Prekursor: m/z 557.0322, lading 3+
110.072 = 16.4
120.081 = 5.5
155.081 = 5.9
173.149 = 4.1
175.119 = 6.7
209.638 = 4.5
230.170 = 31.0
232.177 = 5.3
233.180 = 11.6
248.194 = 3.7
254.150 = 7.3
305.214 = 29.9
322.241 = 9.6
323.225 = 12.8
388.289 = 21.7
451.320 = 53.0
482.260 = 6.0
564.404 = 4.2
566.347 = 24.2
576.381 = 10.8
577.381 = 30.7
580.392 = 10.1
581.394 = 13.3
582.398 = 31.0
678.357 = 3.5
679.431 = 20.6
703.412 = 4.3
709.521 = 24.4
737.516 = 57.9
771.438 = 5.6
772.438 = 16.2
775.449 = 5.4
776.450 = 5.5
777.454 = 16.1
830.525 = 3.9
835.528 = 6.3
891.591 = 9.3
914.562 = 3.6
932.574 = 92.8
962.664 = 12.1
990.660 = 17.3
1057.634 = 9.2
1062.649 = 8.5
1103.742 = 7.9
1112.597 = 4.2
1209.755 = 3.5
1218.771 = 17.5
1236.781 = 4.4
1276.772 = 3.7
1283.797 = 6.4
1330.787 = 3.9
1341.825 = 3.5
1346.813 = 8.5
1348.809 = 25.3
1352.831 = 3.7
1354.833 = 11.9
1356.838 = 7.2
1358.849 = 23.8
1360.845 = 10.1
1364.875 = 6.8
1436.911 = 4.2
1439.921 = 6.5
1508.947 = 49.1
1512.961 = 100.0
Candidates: {"(+304.21)-K(+304.21)PGVIDK(+304.21)": "confident, 99%"}
Chemical formula: C58[13C]21H136N12[15N]6O19
Cleavages seen: 6 of 6
From protein: Nuclear pore complex protein Nup93 (NUP93, A0A9F2WBL9)
Location: 594-600
Residues the ladder does not order: none
Interpreted peaks: [(254.150, "internal-PGV"), (305.214, "cleaved tag"), (451.320, "y(1)"), (482.260, "internal-PGVID"), (566.347, "y(2)"), (679.431, "y(3)"), (709.521, "a(1)"), (737.516, "b(1)"), (835.528, "y(5)"), (891.591, "b(3)"), (914.562, "y(6)-H2O"), (932.574, "y(6)"), (962.664, "a(4)"), (990.660, "b(4)"), (1103.742, "b(5)"), (1218.771, "b(6)")]

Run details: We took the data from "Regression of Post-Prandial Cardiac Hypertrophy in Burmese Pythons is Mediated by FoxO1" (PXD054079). The analysed material came from Python bivittatus. Proteins were subjected to digestion with trypsin. What were the spectra measured on? Q Exactive HF-X. Fragments with a clear isotope pattern were recalculated as singly charged ions.